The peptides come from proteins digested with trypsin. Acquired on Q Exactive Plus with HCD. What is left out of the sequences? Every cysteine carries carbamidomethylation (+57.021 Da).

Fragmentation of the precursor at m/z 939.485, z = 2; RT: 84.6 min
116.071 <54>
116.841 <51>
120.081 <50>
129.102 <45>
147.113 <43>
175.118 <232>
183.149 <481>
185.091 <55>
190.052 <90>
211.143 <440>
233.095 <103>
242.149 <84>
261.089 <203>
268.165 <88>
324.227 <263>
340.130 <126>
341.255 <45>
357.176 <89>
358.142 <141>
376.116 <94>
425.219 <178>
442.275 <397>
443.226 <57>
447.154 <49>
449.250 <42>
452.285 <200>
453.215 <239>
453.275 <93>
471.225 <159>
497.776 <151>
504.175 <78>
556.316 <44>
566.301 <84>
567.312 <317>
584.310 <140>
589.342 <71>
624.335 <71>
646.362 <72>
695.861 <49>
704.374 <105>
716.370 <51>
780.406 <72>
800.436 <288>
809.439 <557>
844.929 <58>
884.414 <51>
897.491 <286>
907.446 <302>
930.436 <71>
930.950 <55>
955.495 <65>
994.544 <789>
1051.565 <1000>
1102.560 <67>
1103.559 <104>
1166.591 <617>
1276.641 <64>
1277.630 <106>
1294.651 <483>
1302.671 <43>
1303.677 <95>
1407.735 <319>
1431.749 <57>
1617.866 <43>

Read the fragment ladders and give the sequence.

The uncharged mass of the precursor at m/z 939.485 (2+) is 1876.955 Da.

y series (read from the C-terminus; start 19.018, water plus a proton):
y1 175.118: +156.100 = R
y? 442.275: +267.157 = a stretch of undetermined residues
y? 589.342: +147.067 = F
y? 646.362: +57.020 = G
y? 800.436: +154.074 = possibly G + P
y? 897.491: +97.055 = P
y? 994.544: +97.053 = P
y? 1051.565: +57.021 = G
y? 1166.591: +115.026 = D
y? 1294.651: +128.060 = Q
y? 1407.735: +113.084 = L/I
y? 1617.866: +210.131 = possibly L/I + P
End of the y ladder to MH+: 260.10 = possibly E + M, or P + Y

The b-ion series, read from the N-terminus, with a start of 1.007 (one proton):
b2 261.089: +260.082 = possibly E + M
b3 358.142: +97.053 = P
b4 471.225: +113.083 = L/I
b5 584.310: +113.085 = L/I
b? 884.414: +300.104 = possibly H + Y, or N + W

Result: [260.082]PLLQDGPP[154.074]GF[267.157]R, incomplete where a mass is shown. L = Leu or Ile.

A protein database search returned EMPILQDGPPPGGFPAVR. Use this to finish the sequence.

EM weighs 260.083, for the gap of 260.082.
PG weighs 154.074, for the gap of 154.074.
PAV weighs 267.158, for the gap of 267.157.
The peptide's calculated mass is 1876.951 Da.

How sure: 99%
Marked peaks:
175.12 y_1
442.28 y_4
589.34 y_5
646.36 y_6
800.44 y_8
897.49 y_9
449.25 y_9^2
994.54 y_10
497.78 y_10^2
1051.57 y_11
1166.59 y_12
1294.65 y_13
1407.74 y_14
704.37 y_14^2
1617.87 y_16
809.44 y_16^2
261.09 b_2
358.14 b_3
471.23 b_4
584.31 b_5
884.41 b_8
1276.64 y_13-H2O
1277.63 y_13-NH3
695.86 y_14-NH3^2
340.13 b_3-H2O
453.22 b_4-H2O
566.30 b_5-H2O
233.10 a_2
556.32 a_5
183.15 internal PI-CO
211.14 internal PI
242.15 internal LQ
268.17 internal PAV
324.23 internal PIL
357.18 internal LQD
452.29 internal PILQ
567.31 internal PILQD
624.34 internal PILQDG
120.08 imm. F